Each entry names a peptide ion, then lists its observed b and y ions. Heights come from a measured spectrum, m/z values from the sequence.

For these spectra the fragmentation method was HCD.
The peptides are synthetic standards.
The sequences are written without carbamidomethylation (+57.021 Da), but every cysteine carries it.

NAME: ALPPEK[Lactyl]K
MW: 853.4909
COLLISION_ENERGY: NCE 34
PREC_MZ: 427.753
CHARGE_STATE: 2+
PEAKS
147.113	67 y(1)
185.128	96 b(2)
287.166	214 y(4)^2
335.692	767 y(5)^2
347.229	374 y(2)
476.271	84 y(3)
573.324	999 y(4)
670.377	575 y(5)
$$$$

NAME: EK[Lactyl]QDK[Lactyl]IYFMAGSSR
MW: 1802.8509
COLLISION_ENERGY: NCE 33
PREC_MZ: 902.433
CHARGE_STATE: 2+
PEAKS
175.119	98 y(1)
262.151	46 y(2)
330.166	156 b(2)
349.183	36 y(3)
406.204	218 y(4)
458.225	61 b(3)
477.242	253 y(5)
573.251	27 b(4)
608.282	298 y(6)
673.824	13 y(11)^2
755.350	523 y(7)
773.368	42 b(5)
886.452	21 b(6)
918.414	999 y(8)
1031.498	492 y(9)
1196.583	16 b(8)
1231.614	233 y(10)
1346.641	315 y(11)
1474.699	259 y(12)
$$$$

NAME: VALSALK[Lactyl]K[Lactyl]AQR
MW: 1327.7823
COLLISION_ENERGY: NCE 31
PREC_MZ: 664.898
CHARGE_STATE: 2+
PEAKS
171.113	959 b(2)
175.119	848 y(1)
284.197	192 b(3)
303.178	303 y(2)
371.229	399 b(4)
374.215	819 y(3)
387.727	60 y(5)^2
442.266	189 b(5)
444.269	189 y(6)^2
478.295	45 b(8)^2
479.788	83 y(7)^2
523.304	64 y(8)^2
555.350	11 b(6)
574.331	874 y(4)
579.846	150 y(9)^2
755.466	29 b(7)
774.447	891 y(5)
887.531	999 y(6)
955.582	35 b(8)
958.568	660 y(7)
1045.600	997 y(8)
1158.684	174 y(9)
1229.721	89 y(10)
$$$$

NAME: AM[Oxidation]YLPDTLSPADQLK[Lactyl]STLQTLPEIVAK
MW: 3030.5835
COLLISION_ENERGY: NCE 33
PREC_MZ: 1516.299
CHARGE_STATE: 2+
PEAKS
147.113	85 y(1)
218.150	104 y(2)
219.080	624 b(2)
317.218	186 y(3)
382.143	939 b(3)
495.227	193 b(4)
656.398	999 y(6)
769.482	170 y(7)
870.529	131 y(8)
998.588	119 y(9)
1299.752	253 y(12)
$$$$

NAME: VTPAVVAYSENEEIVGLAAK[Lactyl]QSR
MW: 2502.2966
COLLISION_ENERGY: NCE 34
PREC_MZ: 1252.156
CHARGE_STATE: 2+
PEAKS
175.119	270 y(1)
201.123	166 b(2)
262.151	180 y(2)
369.213	522 b(4)
390.210	146 y(3)
468.282	509 b(5)
567.350	227 b(6)
590.326	230 y(4)
638.387	136 b(7)
661.363	412 y(5)
732.400	505 y(6)
801.451	102 b(8)
845.484	169 y(7)
902.505	999 y(8)
1001.574	725 y(9)
1114.658	404 y(10)
1243.700	335 y(11)
1372.743	185 y(12)
1389.653	81 b(13)
1486.786	392 y(13)
1615.829	270 y(14)
1702.861	694 y(15)
1865.924	393 y(16)
1936.961	486 y(17)
$$$$

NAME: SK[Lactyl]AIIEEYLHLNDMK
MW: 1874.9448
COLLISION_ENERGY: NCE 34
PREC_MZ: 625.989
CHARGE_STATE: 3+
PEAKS
147.113	831 y(1)
278.153	676 y(2)
288.155	916 b(2)
359.193	999 b(3)
507.223	287 y(4)
620.307	388 y(5)
646.303	133 y(10)^2
702.845	304 y(11)^2
757.366	674 y(6)
759.387	217 y(12)^2
870.450	283 y(7)
1033.514	423 y(8)
1162.556	280 y(9)
1291.599	481 y(10)
1404.683	315 y(11)
$$$$

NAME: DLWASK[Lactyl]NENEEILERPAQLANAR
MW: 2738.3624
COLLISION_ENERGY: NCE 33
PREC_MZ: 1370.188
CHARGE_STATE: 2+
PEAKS
175.119	247 y(1)
229.118	50 b(2)
246.156	59 y(2)
360.199	48 y(3)
415.198	213 b(3)
431.236	165 y(4)
486.235	140 b(4)
544.320	146 y(5)
672.379	49 y(6)
676.394	247 y(12)^2
740.915	321 y(13)^2
805.436	61 y(14)^2
840.469	751 y(8)
862.458	340 y(15)^2
926.979	68 y(16)^2
984.001	69 y(17)^2
996.570	175 y(9)
1016.468	42 b(8)
1084.059	79 y(18)^2
1127.575	91 y(19)^2
1163.093	133 y(20)^2
1256.133	90 y(21)^2
1259.554	71 b(10)
1312.675	999 y(22)^2
1351.781	79 y(12)
1899.908	96 b(15)
$$$$

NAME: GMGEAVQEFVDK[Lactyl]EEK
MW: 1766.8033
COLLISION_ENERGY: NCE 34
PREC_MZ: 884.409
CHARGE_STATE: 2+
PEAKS
147.113	339 y(1)
189.069	353 b(2)
246.091	371 b(3)
276.155	229 y(2)
375.133	158 b(4)
405.198	120 y(3)
446.170	134 b(5)
545.239	63 b(6)
605.314	844 y(4)
673.297	96 b(7)
720.341	999 y(5)
819.409	343 y(6)
966.478	562 y(7)
1095.520	608 y(8)
1223.579	372 y(9)
1322.647	418 y(10)
1393.685	236 y(11)
$$$$